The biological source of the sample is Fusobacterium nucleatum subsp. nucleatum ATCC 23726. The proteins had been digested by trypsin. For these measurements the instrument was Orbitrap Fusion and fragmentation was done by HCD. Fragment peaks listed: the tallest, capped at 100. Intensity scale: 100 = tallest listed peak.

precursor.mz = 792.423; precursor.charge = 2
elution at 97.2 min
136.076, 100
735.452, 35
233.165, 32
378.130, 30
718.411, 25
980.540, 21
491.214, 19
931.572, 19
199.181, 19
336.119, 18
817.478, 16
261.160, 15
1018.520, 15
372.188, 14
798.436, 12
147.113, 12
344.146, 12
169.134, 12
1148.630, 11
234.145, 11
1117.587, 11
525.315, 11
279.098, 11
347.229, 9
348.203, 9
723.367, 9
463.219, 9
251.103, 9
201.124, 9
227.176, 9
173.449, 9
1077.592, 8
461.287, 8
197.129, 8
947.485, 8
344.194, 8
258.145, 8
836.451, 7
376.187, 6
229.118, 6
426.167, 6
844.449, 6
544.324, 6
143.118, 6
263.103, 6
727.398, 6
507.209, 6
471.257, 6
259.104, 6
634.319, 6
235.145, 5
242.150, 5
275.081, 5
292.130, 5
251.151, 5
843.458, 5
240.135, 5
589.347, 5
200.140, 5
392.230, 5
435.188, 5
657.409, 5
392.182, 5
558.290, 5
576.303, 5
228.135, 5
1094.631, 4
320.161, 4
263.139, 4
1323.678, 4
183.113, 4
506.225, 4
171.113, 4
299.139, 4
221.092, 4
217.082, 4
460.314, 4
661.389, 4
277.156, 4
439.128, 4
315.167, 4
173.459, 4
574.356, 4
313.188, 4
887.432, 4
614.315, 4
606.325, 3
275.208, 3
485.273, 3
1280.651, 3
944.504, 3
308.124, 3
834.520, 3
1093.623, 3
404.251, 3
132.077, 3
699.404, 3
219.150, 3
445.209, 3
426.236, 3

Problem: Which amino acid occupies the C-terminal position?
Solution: Lysine, i.e. K.

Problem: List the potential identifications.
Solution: IFDDIYVGSNIISK
Match confidence: confident

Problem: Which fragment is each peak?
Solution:
- 136.08: imm. Y
- 147.11: y1+
- 233.17: a2+
- 234.15: y2+
- 259.10: internal-GSN
- 261.16: b2+
- 315.17: internal-SNI
- 320.16: internal-YVG
- 344.15: internal-DDI
- 347.23: y3+
- 372.19: internal-GSNI
- 376.19: b3+
- 378.13: internal-FDD
- 392.18: internal-DIY
- 460.31: y4+
- 463.22: a4+
- 491.21: b4+
- 507.21: internal-DDIY
- 574.36: y5+
- 661.39: y6+
- 718.41: y7+
- 817.48: y8+
- 980.54: y9+
- 1093.62: y10+
- 1094.63: y10+ 13C
- 1323.68: y12+
Apparently also in the isolation window: DGYVALQLGFDEKK (2+, m/z 791.92): y2+ 275.21, b3+ 336.12, y3+ 404.25, b4+ 435.19, b5+ 506.23, y6+ 723.37, y7+ 836.45, y9+ 1077.59, y10+ 1148.63